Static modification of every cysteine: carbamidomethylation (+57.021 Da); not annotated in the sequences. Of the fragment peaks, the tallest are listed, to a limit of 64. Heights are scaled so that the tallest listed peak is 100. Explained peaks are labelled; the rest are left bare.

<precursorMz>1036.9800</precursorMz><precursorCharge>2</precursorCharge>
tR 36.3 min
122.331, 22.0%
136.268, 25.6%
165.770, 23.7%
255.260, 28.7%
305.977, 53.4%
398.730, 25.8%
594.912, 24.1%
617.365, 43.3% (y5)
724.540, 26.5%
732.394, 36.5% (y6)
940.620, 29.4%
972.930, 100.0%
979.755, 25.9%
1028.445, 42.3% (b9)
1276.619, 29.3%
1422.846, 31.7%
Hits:
1. GRGTFCSFDTPDDSIRNK (prob. 60%)

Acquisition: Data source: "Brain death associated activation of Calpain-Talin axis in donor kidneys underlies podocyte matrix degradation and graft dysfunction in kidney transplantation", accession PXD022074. In terms of species, the sample is from Homo sapiens. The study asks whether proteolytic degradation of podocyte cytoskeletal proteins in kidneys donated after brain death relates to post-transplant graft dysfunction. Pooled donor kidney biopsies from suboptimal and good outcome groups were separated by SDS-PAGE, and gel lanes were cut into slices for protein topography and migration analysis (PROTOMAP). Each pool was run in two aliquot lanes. Experimental condition: run type: fraction series; material: kidney cortex biopsy, pooled; fraction: gel slice 13. Proteins were digested with trypsin. Recorded on Q Exactive HF.